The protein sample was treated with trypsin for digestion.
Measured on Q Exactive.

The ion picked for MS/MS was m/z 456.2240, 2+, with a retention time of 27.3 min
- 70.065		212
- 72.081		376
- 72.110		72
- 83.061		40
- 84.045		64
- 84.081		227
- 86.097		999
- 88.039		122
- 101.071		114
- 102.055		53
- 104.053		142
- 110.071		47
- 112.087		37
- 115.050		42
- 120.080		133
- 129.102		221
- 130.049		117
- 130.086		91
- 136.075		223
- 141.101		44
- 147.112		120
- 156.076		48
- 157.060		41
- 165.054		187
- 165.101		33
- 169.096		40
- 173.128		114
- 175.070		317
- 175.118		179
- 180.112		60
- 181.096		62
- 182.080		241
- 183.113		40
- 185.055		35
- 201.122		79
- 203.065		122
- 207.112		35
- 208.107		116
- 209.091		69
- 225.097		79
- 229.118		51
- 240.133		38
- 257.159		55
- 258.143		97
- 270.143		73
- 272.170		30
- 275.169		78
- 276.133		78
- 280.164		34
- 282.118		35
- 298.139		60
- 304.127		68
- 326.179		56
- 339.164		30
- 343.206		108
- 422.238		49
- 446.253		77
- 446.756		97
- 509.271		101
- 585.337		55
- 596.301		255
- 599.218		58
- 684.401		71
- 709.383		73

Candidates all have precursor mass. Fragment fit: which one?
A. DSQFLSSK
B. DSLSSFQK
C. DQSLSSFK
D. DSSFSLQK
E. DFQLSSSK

B, peptide DSLSSFQK. The b and y ion matches total 3 for A, 7 for B, 1 for C, 4 for D and 1 for E.

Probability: 99%
Ion assignments: y1 = 147.112, y2 = 275.169, y3 = 422.238, y4 = 509.271, y5 = 596.301, y6 = 709.383, b2 = 203.065, y1-H2O = 129.102, y1-NH3 = 130.086, y2-H2O = 257.159, y2-NH3 = 258.143, b2-H2O = 185.055, b3-H2O = 298.139, a1 = 88.039, a2 = 175.070, imm(Q-NH3) = 84.045, imm(K-NH3) = 84.081, imm(L/I) = 86.097, imm(Q) = 101.071, imm(F) = 120.080